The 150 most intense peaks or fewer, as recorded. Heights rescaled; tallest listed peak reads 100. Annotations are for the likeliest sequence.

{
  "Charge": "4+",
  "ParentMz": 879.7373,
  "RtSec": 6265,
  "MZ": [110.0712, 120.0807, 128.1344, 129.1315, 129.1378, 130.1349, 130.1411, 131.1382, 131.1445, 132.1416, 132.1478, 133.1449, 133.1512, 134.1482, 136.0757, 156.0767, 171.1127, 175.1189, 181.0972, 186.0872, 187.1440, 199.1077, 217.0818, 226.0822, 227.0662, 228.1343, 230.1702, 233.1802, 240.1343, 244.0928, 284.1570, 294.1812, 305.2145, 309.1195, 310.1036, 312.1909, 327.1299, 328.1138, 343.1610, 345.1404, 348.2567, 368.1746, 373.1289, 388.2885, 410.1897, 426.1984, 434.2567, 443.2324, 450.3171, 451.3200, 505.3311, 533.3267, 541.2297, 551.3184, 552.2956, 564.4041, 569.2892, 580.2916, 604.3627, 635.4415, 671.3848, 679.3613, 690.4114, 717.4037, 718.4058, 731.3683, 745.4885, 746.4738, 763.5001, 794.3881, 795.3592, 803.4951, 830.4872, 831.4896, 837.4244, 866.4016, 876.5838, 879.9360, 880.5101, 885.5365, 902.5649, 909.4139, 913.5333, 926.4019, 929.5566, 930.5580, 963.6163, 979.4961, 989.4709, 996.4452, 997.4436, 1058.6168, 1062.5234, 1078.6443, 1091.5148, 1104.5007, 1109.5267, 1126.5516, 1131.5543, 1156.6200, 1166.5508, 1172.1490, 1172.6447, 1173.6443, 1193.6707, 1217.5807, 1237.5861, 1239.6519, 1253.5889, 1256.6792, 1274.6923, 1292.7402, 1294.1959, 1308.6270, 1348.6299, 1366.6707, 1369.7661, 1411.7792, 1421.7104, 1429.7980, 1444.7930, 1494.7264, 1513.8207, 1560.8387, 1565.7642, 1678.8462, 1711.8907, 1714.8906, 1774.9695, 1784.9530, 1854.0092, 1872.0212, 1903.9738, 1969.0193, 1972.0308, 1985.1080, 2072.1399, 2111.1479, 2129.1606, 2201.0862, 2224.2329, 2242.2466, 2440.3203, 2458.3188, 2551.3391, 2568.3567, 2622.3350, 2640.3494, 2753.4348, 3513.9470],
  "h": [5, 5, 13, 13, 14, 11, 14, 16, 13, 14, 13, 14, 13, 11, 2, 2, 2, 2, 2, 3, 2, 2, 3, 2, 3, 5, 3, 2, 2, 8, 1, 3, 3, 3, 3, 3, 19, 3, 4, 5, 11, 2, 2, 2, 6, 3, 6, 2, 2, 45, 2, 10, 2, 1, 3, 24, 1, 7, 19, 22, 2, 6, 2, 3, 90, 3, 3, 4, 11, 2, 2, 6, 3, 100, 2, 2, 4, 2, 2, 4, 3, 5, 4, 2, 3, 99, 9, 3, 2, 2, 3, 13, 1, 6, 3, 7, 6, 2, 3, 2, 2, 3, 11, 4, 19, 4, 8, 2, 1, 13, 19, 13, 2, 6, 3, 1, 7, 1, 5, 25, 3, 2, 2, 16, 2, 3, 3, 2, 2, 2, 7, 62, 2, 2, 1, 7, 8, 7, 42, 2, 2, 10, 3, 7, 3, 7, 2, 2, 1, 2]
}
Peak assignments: imm. H at 110.0712 | reporter at 128.1344 | reporter at 129.1315 | reporter at 129.1378 | reporter at 130.1349 | reporter at 130.1411 | reporter at 131.1382 | reporter at 131.1445 | reporter at 132.1416 | reporter at 132.1478 | reporter at 133.1449 | reporter at 133.1512 | reporter at 134.1482 | VA internal at 171.1127 | PT-H2O internal at 181.0972 | AN internal at 186.0872 | PT internal at 199.1077 | DT internal at 217.0818 | NL internal at 228.1343 | QD internal at 244.0928 | LPT-H2O internal at 294.1812 | intact tag at 305.2145 | LPT internal at 312.1909 | QDT-H2O internal at 327.1299 | VQD internal at 343.1610 | QDT internal at 345.1404 | MHV internal at 368.1746 | b1 at 434.2567 | PTIM internal at 443.2324 | y1 at 451.3200 | a2 at 505.3311 | b2 at 533.3267 | y2 at 564.4041 | PTIMH internal at 580.2916 | b3 at 604.3627 | y3 at 635.4415 | PTIMHV internal at 679.3613 | a4 at 690.4114 | b4 at 718.4058 | y4-H2O at 745.4885 | y4-NH3 at 746.4738 | y4 at 763.5001 | a5 at 803.4951 | b5 at 831.4896 | y5 at 876.5838 | a6 at 902.5649 | b6-NH3 at 913.5333 | b6 at 930.5580 | y6 at 963.6163 | b7 at 1058.6168 | y7 at 1078.6443 | b8-NH3 at 1156.6200 | y19++ at 1172.1490 | prec+++ at 1172.6447 | y8 at 1193.6707 | b9-H2O at 1256.6792 | b9 at 1274.6923 | y9 at 1292.7402 | b10-H2O at 1369.7661 | y10-H2O at 1411.7792 | y10 at 1429.7980 | b11 at 1444.7930 | b12-H2O at 1513.8207 | y11 at 1560.8387 | y13 at 1774.9695 | y14-H2O at 1854.0092 | y14 at 1872.0212 | y15 at 1985.1080 | y16 at 2072.1399 | y17-H2O at 2111.1479 | y17 at 2129.1606 | y18 at 2242.2466 | y20-H2O at 2440.3203 | y20 at 2458.3188 | y21-H2O at 2568.3567 | b22-H2O at 2622.3350 | b22 at 2640.3494 | b23 at 2753.4348
Shortlist: {"[+304.2071]-EVANLVQDTLGSLPTIMHVDDSLQAIK[+304.2071]": "very high"}
Formula: C142[13C]14H261N35[15N]4O49S
Calculated monoisotopic mass: 3514.9202 Da
Precursor error: -0.0 ppm
Intensity explained: 83%

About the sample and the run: Organism(s): Rattus norvegicus. Sample conditions: material: hippocampus; time: aged (70 weeks old at start); tmt mix: ethanol gavage and water gavage rats; fraction: 11. Enzyme used for proteolysis: trypsin. Instrument: Q Exactive HF.